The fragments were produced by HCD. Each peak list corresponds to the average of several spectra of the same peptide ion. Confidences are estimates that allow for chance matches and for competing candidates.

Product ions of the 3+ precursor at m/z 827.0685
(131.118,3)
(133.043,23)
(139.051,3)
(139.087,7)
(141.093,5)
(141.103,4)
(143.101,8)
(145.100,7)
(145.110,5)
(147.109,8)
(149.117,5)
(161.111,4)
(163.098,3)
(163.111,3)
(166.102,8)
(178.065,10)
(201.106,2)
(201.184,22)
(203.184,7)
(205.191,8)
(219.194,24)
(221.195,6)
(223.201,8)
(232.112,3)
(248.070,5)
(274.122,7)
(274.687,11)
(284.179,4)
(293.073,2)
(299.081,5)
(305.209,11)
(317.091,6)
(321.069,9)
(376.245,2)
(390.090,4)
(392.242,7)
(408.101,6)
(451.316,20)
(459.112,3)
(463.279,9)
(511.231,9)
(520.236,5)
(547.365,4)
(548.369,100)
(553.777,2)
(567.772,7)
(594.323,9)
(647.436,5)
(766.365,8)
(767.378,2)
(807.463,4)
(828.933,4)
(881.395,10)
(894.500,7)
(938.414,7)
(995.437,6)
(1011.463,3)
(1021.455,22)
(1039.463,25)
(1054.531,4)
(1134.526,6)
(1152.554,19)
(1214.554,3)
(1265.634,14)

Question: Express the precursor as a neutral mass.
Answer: Take the m/z, subtract 1.00728, multiply what remains by 3, and you get 2478.184 Da.

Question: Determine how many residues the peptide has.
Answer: Number of residues: 17.

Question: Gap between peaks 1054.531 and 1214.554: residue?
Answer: Taking the difference yields 160.023, in agreement with cysteine (C) with carbamidomethylation, residue mass 160.031.

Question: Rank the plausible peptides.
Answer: [iTRAQ8plex]-SAMGDDGTILC[Carbamidomethyl]C[Carbamidomethyl]SC[Carbamidomethyl]VPK[iTRAQ8plex]
P(correct): 99%
Lower-ranked matches: none in contention

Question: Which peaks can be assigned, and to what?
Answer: 548.369: y2; 1039.463: b8; 133.043: immonium C(cam); 1021.455: b8-18; 451.316: y1; 1152.554: b9; 1265.634: b10; 305.209: whole tag; 274.687: y2^2; 881.395: b6; 594.323: b3; 463.279: b2; 321.069: C[Carbamidomethyl]C[Carbamidomethyl] internal; 766.365: b5; 274.122: LC[Carbamidomethyl] internal; 894.500: y5; 938.414: b7; 392.242: b1; 1134.526: b9-18; 408.101: C[Carbamidomethyl]C[Carbamidomethyl]S internal; 248.070: C[Carbamidomethyl]S internal; 647.436: y3; 1054.531: y6; 390.090: C[Carbamidomethyl]C[Carbamidomethyl]S-18 internal; 807.463: y4; 1011.463: a8; 1214.554: y7; 293.073: C[Carbamidomethyl]C[Carbamidomethyl]-28 internal; 767.378: b5 13C